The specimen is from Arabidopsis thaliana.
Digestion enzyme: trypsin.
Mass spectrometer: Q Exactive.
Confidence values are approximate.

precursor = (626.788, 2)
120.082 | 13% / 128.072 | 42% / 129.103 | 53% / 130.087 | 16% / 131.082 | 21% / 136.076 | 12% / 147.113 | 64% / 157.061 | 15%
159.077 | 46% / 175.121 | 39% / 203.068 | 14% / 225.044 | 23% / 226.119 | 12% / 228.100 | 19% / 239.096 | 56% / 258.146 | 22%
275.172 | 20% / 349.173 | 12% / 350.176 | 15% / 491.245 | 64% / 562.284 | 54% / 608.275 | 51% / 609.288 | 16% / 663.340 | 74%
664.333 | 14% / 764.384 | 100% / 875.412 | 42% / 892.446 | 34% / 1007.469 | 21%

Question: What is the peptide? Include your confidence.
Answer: ASSDQTTASEQK (firm)

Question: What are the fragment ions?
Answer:
mz,ion
129.103,y1-H2O
130.087,y1-NH3
131.082,a2
147.113,y1
159.077,b2
203.068,SD internal
228.100,b3-H2O
258.146,y2-NH3
275.172,y2
491.245,y4
562.284,y5
663.340,y6
764.384,y7
875.412,y8-NH3
892.446,y8
1007.469,y9

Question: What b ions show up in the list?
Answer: b2.

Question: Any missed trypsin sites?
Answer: The peptide contains none.

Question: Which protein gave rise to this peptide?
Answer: (thale cress) hypothetical protein (At1g27090, A0A178W3A8), residues 90 to 101 (not unique: other genes encoding it, 1).

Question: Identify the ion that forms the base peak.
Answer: The annotation at m/z 764.384 is y7, which stands for the last 7 residues (TTASEQK), charge 1+.